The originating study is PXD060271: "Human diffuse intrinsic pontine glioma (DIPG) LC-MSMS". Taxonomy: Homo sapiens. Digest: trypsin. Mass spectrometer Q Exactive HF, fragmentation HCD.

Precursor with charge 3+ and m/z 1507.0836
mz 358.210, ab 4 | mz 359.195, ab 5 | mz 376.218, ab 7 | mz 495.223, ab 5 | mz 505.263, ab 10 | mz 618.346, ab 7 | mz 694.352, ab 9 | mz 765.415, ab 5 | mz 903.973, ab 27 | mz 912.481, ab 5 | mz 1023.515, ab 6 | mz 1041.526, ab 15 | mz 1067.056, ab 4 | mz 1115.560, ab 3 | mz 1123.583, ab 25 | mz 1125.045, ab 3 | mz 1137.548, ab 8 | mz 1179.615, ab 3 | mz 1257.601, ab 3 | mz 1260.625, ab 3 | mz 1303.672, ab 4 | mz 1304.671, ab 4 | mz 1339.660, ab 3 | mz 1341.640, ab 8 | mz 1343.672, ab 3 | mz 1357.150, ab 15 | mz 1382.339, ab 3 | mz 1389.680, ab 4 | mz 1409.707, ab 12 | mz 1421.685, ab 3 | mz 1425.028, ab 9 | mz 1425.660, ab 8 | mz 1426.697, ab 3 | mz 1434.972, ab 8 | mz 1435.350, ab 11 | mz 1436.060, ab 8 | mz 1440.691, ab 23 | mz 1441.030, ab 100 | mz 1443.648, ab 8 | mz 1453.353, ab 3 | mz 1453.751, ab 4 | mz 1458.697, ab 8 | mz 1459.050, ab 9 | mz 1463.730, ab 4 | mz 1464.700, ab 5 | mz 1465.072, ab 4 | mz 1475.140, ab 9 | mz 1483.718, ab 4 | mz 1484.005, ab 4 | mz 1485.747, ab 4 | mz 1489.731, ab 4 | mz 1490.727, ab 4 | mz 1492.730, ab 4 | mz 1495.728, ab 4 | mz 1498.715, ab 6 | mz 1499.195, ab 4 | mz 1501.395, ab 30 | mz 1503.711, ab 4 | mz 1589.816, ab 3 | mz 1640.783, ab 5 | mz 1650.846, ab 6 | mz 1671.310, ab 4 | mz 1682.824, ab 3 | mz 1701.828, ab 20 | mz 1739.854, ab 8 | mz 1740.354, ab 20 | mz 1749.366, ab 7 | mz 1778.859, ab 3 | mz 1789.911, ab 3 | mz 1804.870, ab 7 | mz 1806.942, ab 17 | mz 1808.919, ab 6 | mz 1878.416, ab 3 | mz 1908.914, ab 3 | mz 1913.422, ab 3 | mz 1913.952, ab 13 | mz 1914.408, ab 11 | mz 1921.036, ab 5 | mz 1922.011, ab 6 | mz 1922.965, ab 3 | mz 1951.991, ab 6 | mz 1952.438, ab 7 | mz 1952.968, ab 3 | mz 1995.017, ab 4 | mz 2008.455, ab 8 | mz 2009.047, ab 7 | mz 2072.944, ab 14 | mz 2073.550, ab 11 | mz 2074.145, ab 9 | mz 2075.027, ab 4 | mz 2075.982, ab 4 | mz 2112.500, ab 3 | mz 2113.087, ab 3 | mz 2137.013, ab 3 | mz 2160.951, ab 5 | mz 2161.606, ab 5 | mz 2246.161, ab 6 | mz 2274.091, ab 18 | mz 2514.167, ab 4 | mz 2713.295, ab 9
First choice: AKPGPQDTVERPFYDLWASDNPLDRPLVGQDEFFLEQTK
How sure: 0.90
Formula: C205H304N52O64; Theoretical neutral mass: 4518.2132 Da; Matched intensity: 45%; Bond coverage: 16 of 38; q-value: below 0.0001; Precursor neutral mass: 4518.229 Da
Peak assignments: y3-H2O 358.210 | y3-NH3 359.195 | y3 376.218 | int PGPQD 495.223 | y4 505.263 | y5 618.346 | b7 694.352 | y6 765.415 | y15++ 903.973 | y7 912.481 | b10 1023.515 | y8 1041.526 | y19++ 1123.583 | b20++ 1137.548 | b11 1179.615 | y11 1341.640 | b24++ 1357.150 | y24++ 1409.707 | b25-NH3++ 1426.697 | y12 1440.691 | y25-NH3++ 1458.697 | b26++ 1483.718 | precursor-NH3+++ 1501.395 | b28++ 1589.816 | y14 1650.846 | b15 1701.828 | b31++ 1739.854 | y29-NH3++ 1740.354 | y15-NH3 1789.911 | y30-NH3++ 1804.870 | y15 1806.942 | y32++ 1913.422 | y19 2246.161 | b20 2274.091 | b24 2713.295